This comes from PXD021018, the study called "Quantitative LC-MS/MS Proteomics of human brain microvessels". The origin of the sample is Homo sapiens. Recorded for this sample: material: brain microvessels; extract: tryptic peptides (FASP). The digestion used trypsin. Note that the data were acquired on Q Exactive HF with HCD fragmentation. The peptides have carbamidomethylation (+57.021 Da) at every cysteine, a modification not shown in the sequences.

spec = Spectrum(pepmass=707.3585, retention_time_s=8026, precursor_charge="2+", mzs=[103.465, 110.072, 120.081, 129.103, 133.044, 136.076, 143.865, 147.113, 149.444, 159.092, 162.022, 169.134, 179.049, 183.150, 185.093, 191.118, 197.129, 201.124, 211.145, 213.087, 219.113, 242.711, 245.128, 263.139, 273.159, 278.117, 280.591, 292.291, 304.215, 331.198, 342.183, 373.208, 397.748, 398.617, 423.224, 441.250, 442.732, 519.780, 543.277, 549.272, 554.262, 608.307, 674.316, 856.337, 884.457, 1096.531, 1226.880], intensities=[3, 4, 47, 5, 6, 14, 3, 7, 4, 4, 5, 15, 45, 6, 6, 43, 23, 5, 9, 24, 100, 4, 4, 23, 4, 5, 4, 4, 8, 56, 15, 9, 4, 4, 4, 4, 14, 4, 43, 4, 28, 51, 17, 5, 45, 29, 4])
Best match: FAVPDPLMPDPSK
Conf.: 0.99
Not ruled out: -
Molecular formula: C65H100N14O19S
Monoisotopic mass: 1412.7010 Da
Error: +1.0 ppm
Bonds covered: 7 of 12
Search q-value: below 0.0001
Fragment assignments: 219.11 -> b2, 331.20 -> y3, 120.08 -> imm F, 884.46 -> y8, 543.28 -> y5, 191.12 -> a2, 1096.53 -> y10, 554.26 -> internal-PDPLM, 213.09 -> internal-PD, 197.13 -> internal-VP, 674.32 -> y6, 169.13 -> internal-VP-CO, 342.18 -> internal-PLM, 442.73 -> y8^2+, 211.15 -> internal-PL, 147.11 -> y1, 185.09 -> internal-PS, 183.15 -> internal-PL-CO, 129.10 -> y1-H2O, 423.22 -> internal-PDPL